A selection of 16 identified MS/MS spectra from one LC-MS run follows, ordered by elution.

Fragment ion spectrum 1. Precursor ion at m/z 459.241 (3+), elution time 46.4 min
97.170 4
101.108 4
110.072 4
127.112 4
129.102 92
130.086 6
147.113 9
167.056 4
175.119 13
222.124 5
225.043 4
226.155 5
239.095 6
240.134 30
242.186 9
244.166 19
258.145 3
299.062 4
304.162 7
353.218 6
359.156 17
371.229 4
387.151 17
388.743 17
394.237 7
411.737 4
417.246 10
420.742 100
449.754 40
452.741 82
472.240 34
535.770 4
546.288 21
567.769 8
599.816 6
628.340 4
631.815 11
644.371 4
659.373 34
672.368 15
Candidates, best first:
1) IKDDPRLPM[+15.9949]M[+15.9949]K	probable
Modified residues: oxidation on M9 and oxidation on M10 | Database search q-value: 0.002 | Observed mass: 1374.701 Da
Ions assigned: immonium K at 101.108; y(1)-H2O at 129.102; y(1)-NH3 at 130.086; y(1) at 147.113; b(2) at 242.186; KDD internal at 359.156; y(7)-CH4SO++ at 420.742; y(7)++ at 452.741; b(4) at 472.240; y(9)-CH4SO++ at 535.770; y(9)++ at 567.769; y(10)-CH4SO++ at 599.816; y(10)++ at 631.815

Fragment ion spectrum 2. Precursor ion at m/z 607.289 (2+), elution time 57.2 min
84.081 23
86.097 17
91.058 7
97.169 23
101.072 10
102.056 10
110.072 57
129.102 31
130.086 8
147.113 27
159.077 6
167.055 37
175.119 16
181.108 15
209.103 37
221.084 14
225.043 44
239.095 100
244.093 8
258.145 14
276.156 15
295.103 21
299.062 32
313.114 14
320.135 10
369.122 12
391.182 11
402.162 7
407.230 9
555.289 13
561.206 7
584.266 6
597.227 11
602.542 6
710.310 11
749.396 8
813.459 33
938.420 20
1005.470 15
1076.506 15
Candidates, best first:
1) HAEGSDLLDEK	secure
Modified residues: none | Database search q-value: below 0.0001 | Observed mass: 1212.563 Da
Ions assigned: immonium K-NH3 at 84.081; immonium L/I at 86.097; immonium E at 102.056; immonium H at 110.072; y(1)-H2O at 129.102; y(1)-NH3 at 130.086; y(1) at 147.113; a(2) at 181.108; b(2) at 209.103; y(2)-H2O at 258.145; y(2) at 276.156; b(3)-H2O at 320.135; y(3) at 391.182; b(6) at 597.227; b(7) at 710.310; b(9) at 938.420; y(9) at 1005.470; y(10) at 1076.506

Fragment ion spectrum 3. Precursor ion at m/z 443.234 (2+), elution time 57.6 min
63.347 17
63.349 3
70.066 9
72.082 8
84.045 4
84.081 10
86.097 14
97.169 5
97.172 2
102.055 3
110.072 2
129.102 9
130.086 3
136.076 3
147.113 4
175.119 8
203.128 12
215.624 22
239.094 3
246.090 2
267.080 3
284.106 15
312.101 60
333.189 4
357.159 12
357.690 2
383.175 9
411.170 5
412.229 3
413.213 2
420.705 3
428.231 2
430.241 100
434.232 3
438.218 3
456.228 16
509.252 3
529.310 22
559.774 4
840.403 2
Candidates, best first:
1) C[+125.0477]KVPSAR	probable
Modified residues: N-ethylmaleimide on C1 | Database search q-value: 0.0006 | From protein: Exportin-1 (emb, Q9TVM2) | Observed mass: 884.453 Da
Ions assigned: immonium P at 70.066; immonium V at 72.082; immonium K-NH3 at 84.081; y(1) at 175.119; y(4)++ at 215.624; y(3) at 333.189; b(2) at 357.159; y(4)-H2O at 412.229; y(4)-NH3 at 413.213; a(3) at 428.231; y(4) at 430.241; precursor-H2O++ at 434.232; b(3)-H2O at 438.218; b(3) at 456.228; y(5) at 529.310

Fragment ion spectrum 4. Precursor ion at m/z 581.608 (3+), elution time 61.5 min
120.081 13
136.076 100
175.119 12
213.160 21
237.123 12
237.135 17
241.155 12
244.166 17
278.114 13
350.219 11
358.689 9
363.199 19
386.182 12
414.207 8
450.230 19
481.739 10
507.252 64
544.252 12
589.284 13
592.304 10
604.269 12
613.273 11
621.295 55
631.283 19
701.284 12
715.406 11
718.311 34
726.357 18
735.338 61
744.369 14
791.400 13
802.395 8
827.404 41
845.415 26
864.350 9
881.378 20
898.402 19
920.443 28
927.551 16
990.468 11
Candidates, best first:
1) FTHSASLTYNNGSTSR	secure
Modified residues: none | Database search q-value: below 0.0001 | From protein: 205 kDa microtubule-associated protein (Map205, P23226) | Observed mass: 1741.802 Da
Ions assigned: immonium F at 120.081; immonium Y at 136.076; y(1) at 175.119; YN internal at 278.114; y(3) at 363.199; b(3) at 386.182; b(8)-H2O++ at 414.207; y(4) at 450.230; y(5) at 507.252; b(5) at 544.252; y(6)-NH3 at 604.269; b(6)-H2O at 613.273; y(6) at 621.295; b(6) at 631.283; y(7)-NH3 at 718.311; b(7)-H2O at 726.357; y(7) at 735.338; b(7) at 744.369; b(8)-H2O at 827.404; b(8) at 845.415; y(8)-NH3 at 881.378; y(8) at 898.402; b(9)-H2O at 990.468

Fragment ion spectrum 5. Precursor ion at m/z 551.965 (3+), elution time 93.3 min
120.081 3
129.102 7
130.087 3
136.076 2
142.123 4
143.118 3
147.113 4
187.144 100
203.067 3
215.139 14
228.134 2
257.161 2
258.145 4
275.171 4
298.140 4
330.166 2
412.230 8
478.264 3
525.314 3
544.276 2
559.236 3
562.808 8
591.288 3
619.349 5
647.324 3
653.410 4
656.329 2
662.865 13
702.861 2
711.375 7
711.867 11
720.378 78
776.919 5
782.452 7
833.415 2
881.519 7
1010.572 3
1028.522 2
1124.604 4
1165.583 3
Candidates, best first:
1) TIDSLNEVEKLHQK	secure
Modified residues: none | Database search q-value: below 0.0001 | From protein: 26S proteasome non-ATPase regulatory subunit 1 (Rpn2, Q9V3P6) | Observed mass: 1652.873 Da
Ions assigned: y(1)-H2O at 129.102; y(1)-NH3 at 130.087; y(1) at 147.113; a(2) at 187.144; DS internal at 203.067; b(2) at 215.139; LN internal at 228.134; y(2)-H2O at 257.161; y(2)-NH3 at 258.145; y(2) at 275.171; b(3) at 330.166; y(3) at 412.230; y(4) at 525.314; y(9)++ at 562.808; y(10)++ at 619.349; y(5) at 653.410; y(11)++ at 662.865; y(12)-H2O++ at 711.375; y(12)-NH3++ at 711.867; y(12)++ at 720.378; y(13)++ at 776.919; y(6) at 782.452; y(7) at 881.519; y(8) at 1010.572; y(9) at 1124.604

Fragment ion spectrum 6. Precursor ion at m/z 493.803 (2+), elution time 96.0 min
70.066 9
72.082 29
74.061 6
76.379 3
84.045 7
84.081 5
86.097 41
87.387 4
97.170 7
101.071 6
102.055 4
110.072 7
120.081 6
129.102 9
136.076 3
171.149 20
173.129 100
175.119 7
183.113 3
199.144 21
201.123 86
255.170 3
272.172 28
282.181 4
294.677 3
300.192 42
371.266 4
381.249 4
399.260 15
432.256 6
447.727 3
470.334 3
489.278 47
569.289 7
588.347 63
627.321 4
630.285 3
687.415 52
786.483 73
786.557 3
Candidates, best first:
1) TVVVVGGLSR	secure
Modified residues: none | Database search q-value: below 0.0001 | Observed mass: 985.591 Da
Ions assigned: immonium V at 72.082; a(1) at 74.061; immonium L/I at 86.097; VV-CO internal at 171.149; a(2) at 173.129; y(1) at 175.119; b(2)-H2O at 183.113; VV internal at 199.144; b(2) at 201.123; b(3)-H2O at 282.181; y(6)++ at 294.677; b(3) at 300.192; a(4) at 371.266; b(4)-H2O at 381.249; b(4) at 399.260; y(4) at 432.256; y(5) at 489.278; y(6) at 588.347; y(7) at 687.415; y(8) at 786.483

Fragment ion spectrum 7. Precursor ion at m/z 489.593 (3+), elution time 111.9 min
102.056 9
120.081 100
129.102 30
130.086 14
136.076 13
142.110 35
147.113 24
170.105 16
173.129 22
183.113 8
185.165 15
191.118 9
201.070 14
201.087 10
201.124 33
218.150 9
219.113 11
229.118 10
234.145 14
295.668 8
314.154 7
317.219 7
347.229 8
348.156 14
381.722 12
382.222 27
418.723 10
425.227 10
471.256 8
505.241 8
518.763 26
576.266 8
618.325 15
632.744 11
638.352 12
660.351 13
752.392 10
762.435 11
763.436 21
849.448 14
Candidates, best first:
1) FGGKDIPNGSFSIK	secure
Modified residues: none | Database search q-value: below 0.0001 | From protein: Filamin-A (cher, Q9VEN1) | Observed mass: 1465.757 Da
Ions assigned: immonium F at 120.081; y(1)-H2O at 129.102; y(1)-NH3 at 130.086; y(1) at 147.113; y(3) at 347.229; y(8)++ at 425.227; b(5) at 505.241; b(6) at 618.325; y(6) at 638.352; y(13)++ at 660.351; y(7) at 752.392; y(8) at 849.448

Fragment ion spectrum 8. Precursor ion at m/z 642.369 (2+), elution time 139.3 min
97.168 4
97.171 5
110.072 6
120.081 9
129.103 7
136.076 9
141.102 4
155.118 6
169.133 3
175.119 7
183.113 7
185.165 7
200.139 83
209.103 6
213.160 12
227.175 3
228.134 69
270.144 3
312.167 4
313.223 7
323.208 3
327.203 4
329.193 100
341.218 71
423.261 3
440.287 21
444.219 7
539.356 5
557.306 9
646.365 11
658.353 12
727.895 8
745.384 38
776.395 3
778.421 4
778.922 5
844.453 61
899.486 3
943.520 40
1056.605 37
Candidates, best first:
1) NILVVSTIDPGR	secure
Modified residues: none | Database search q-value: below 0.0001 | From protein: Serine/threonine-protein phosphatase 4 regulatory subunit 2 (PPP4R2r, Q9W2U4) | Observed mass: 1282.723 Da
Ions assigned: y(1) at 175.119; LV-CO internal at 185.165; a(2) at 200.139; LV internal at 213.160; IL internal at 227.175; b(2) at 228.134; y(3)-NH3 at 312.167; a(3) at 313.223; b(3)-H2O at 323.208; y(3) at 329.193; b(3) at 341.218; b(4)-NH3 at 423.261; b(4) at 440.287; y(4) at 444.219; b(5) at 539.356; y(5) at 557.306; y(6) at 658.353; y(7) at 745.384; y(8) at 844.453; y(9) at 943.520; y(10) at 1056.605

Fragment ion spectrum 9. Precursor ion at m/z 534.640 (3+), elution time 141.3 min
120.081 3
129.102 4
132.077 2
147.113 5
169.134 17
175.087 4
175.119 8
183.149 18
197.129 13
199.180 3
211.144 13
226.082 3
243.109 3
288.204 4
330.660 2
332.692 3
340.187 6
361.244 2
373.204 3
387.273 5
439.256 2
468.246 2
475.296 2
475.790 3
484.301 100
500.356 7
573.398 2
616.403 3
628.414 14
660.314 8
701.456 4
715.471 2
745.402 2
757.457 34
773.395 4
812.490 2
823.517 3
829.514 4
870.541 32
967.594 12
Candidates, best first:
1) M[+15.9949]IRDQIQQVLTIK	probable
Modified residues: oxidation on M1 | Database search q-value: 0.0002 | From protein: Ubiquitin conjugation factor E4 A (Ube4A, Q9U4F8) | Observed mass: 1600.898 Da
Ions assigned: y(1)-H2O at 129.102; y(1) at 147.113; b(2)-CH4SO at 197.129; b(5)++ at 330.660; y(3) at 361.244; y(5) at 573.398; b(5) at 660.314; y(6) at 701.456; a(6) at 745.402; b(6) at 773.395; y(7)-NH3 at 812.490; y(7) at 829.514

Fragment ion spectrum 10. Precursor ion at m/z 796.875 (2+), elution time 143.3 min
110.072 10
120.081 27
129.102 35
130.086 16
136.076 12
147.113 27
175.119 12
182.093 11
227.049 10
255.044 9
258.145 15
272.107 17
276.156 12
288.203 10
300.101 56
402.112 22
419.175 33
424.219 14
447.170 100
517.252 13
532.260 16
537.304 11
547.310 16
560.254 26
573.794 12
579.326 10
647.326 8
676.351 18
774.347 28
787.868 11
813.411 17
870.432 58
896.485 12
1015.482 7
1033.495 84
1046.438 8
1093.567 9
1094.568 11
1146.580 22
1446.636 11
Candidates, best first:
1) C[+125.0477]AFIYGHEGTLEK	secure
Modified residues: N-ethylmaleimide on C1 | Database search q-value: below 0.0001 | From protein: Calcium-transporting ATPase (PMCA, Q59DP9) | Observed mass: 1591.735 Da
Ions assigned: immonium H at 110.072; immonium F at 120.081; y(1)-H2O at 129.102; y(1)-NH3 at 130.086; immonium Y at 136.076; y(1) at 147.113; y(2)-H2O at 258.145; a(2) at 272.107; y(2) at 276.156; b(2) at 300.101; a(3) at 419.175; b(3) at 447.170; y(9)++ at 517.252; a(4) at 532.260; y(5) at 547.310; b(4) at 560.254; y(10)++ at 573.794; y(11)++ at 647.326; y(6) at 676.351; precursor-H2O++ at 787.868; y(7) at 813.411; y(8) at 870.432; y(9)-H2O at 1015.482; y(9) at 1033.495; b(8) at 1046.438; y(10) at 1146.580; b(12) at 1446.636

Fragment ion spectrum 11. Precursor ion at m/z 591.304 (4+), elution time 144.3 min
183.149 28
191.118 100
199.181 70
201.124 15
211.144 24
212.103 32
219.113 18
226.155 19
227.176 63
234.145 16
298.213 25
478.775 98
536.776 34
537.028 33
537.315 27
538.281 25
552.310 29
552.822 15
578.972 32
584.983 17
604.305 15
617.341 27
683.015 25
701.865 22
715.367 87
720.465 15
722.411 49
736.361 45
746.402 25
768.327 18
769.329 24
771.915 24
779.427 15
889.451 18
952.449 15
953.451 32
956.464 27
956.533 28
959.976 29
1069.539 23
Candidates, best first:
1) AFPKDDASKPVHLTC[+125.0477]FIGYK	probable
Modified residues: N-ethylmaleimide on C15 | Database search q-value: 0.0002 | Observed mass: 2361.187 Da
Ions assigned: a(2) at 191.118; b(2) at 219.113; y(18)++++ at 536.776; y(18)++++ iso1 at 537.028; y(17)+++ at 683.015; y(11)++ at 701.865; y(18)+++ at 715.367; y(7) at 956.464; y(16)++ at 959.976; y(8) at 1069.539

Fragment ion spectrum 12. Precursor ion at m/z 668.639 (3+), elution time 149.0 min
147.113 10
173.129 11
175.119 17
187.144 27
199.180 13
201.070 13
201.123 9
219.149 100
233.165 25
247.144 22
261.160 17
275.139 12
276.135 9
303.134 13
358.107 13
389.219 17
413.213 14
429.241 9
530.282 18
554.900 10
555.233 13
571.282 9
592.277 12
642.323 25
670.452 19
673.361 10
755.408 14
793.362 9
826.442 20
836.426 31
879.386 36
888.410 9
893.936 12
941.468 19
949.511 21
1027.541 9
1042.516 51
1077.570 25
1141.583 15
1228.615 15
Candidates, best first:
1) FVGDC[+125.0477]ESVTDALTQHEK	secure
Modified residues: N-ethylmaleimide on C5 | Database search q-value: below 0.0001 | Observed mass: 2002.895 Da
Ions assigned: y(1) at 147.113; VT-CO internal at 173.129; VT internal at 201.123; a(2) at 219.149; b(2) at 247.144; C[+125.0477]E internal at 358.107; y(3) at 413.213; y(5) at 642.323; y(6) at 755.408; y(13)++ at 793.362; y(7) at 826.442; y(15)++ at 879.386; y(8) at 941.468; y(9) at 1042.516; y(10) at 1141.583; y(11) at 1228.615

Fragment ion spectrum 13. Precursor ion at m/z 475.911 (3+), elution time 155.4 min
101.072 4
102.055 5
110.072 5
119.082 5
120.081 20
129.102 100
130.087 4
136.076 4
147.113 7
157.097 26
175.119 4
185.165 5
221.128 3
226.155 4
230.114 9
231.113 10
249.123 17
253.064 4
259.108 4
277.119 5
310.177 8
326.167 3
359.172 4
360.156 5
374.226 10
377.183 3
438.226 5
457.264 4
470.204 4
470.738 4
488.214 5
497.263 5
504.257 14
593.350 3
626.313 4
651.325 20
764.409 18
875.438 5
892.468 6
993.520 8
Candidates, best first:
1) GVEFTQLFGHYK	secure
Modified residues: none | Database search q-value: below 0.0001 | From protein: AP-1 complex subunit gamma (AP-1gamma, Q7KVR8) | Observed mass: 1424.711 Da
Ions assigned: immonium Q at 101.072; immonium E at 102.055; immonium H at 110.072; immonium F at 120.081; a(2) at 129.102; y(1)-NH3 at 130.087; immonium Y at 136.076; y(1) at 147.113; b(2) at 157.097; FT-CO internal at 221.128; TQ internal at 230.114; FT-H2O internal at 231.113; FT internal at 249.123; EF-H2O internal at 259.108; EF internal at 277.119; y(2) at 310.177; y(5)++ at 326.167; FTQ-H2O internal at 359.172; FTQ internal at 377.183; y(7)-NH3++ at 438.226; y(8)++ at 497.263; y(4) at 504.257; y(10)-H2O++ at 626.313; y(5) at 651.325; y(6) at 764.409; y(7)-NH3 at 875.438; y(7) at 892.468; y(8) at 993.520

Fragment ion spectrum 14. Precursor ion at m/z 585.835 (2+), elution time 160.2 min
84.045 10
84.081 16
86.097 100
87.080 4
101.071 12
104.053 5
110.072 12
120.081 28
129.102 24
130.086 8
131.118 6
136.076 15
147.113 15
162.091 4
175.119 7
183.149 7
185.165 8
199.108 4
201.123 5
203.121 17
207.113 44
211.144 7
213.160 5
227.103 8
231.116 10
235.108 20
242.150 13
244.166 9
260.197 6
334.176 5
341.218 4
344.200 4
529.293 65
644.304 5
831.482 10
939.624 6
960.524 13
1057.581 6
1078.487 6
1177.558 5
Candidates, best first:
1) LPEDLTEIIK	secure
Modified residues: none | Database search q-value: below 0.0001 | Observed mass: 1169.655 Da
Ions assigned: immonium E-H2O at 84.045; immonium K-NH3 at 84.081; immonium L/I at 86.097; y(1)-H2O at 129.102; y(1)-NH3 at 130.086; y(1) at 147.113; a(2) at 183.149; PE-CO internal at 199.108; b(2) at 211.144; PE internal at 227.103; y(2) at 260.197; y(9)++ at 529.293; y(7) at 831.482; y(8) at 960.524; y(9) at 1057.581

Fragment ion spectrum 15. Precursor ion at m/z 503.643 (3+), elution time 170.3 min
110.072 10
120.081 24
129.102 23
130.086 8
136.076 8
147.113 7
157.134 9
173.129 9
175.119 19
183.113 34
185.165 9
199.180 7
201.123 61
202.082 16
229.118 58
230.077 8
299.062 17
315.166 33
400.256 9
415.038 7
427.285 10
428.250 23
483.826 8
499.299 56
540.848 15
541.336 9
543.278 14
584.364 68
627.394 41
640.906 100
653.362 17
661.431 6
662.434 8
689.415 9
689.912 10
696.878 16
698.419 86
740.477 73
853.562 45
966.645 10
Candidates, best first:
1) LDLSNLIIKPVQR	secure
Modified residues: none | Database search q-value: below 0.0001 | Observed mass: 1507.907 Da
Ions assigned: y(1) at 175.119; a(2) at 201.123; SN internal at 202.082; b(2) at 229.118; LSN internal at 315.166; y(7)++ at 427.285; LSNL internal at 428.250; y(8)++ at 483.826; y(4) at 499.299; y(9)++ at 540.848; b(5) at 543.278; y(10)++ at 584.364; y(5) at 627.394; y(11)++ at 640.906; y(12)-H2O++ at 689.415; y(12)-NH3++ at 689.912; y(12)++ at 698.419; y(6) at 740.477; y(7) at 853.562; y(8) at 966.645

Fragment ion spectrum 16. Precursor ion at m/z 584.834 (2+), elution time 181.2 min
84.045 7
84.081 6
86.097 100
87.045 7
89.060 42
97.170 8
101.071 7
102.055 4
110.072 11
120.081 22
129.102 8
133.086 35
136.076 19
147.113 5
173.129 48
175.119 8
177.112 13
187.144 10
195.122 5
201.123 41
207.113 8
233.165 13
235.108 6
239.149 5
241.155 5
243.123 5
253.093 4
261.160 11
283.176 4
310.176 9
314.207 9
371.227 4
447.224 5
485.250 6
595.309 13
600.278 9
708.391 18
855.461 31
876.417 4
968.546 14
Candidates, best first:
1) SLIFIADVYK	secure
Modified residues: none | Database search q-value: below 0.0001 | From protein: Cleavage and polyadenylation specificity factor subunit 1 (Cpsf160, Q9V726) | Observed mass: 1167.653 Da
Ions assigned: immonium K-NH3 at 84.081; immonium L/I at 86.097; immonium F at 120.081; y(1)-H2O at 129.102; immonium Y at 136.076; y(1) at 147.113; a(2) at 173.129; b(2) at 201.123; IF-CO internal at 233.165; IF internal at 261.160; y(2) at 310.176; b(3) at 314.207; FIAD internal at 447.224; y(5) at 595.309; y(6) at 708.391; y(7) at 855.461; y(8) at 968.546

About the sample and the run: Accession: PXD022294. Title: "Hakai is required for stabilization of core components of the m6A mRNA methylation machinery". The biological material was derived from Drosophila melanogaster. Conditions of this sample: strain: S2R+; material: cells; genotype: control knockdown (lacZ dsRNA). The protein sample was treated with trypsin for digestion. Instrument used: Q Exactive Plus. Fragmentation used: HCD.